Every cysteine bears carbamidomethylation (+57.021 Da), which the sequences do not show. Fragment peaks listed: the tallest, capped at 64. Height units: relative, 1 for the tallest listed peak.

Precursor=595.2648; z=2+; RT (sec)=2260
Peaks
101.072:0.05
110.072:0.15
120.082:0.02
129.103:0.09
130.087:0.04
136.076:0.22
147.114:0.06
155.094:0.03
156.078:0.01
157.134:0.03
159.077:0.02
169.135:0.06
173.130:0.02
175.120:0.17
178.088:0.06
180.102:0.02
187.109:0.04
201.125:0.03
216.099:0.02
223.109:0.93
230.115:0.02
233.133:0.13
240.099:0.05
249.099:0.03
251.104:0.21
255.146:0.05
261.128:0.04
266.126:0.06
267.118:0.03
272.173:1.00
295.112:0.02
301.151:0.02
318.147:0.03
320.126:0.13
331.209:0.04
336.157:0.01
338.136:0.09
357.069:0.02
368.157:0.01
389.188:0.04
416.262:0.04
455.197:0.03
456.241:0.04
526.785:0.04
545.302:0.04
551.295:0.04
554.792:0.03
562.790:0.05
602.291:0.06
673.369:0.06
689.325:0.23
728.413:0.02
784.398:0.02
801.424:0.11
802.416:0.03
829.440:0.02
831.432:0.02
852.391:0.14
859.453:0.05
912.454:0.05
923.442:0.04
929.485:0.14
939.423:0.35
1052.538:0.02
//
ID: SYSYSSQDPR
Estimated probability: 0.99
Molecular formula: C50H72N14O20 | Error: +8.7 ppm | Matched intensity: 63% | Cleavages seen: 6 of 9 | Observed mass: 1188.515 Da | Residues whose order the peaks leave open: S1-Y2, S6-D8
What each peak is: y(1) = 175.12, y(2) = 272.17, y(5) = 602.29, y(6) = 689.33, y(7) = 852.39, y(8) = 939.42, b(2) = 251.10, b(3) = 338.14, y(2)-NH3 = 255.15, b(3)-H2O = 320.13, a(2) = 223.11, internal-SQ = 216.10, imm Q = 101.07, imm Y = 136.08

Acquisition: Origin (species): Homo sapiens. Conditions of this sample: method: Q Exactive, LC-MS/MS. MS/MS fragmentation: HCD.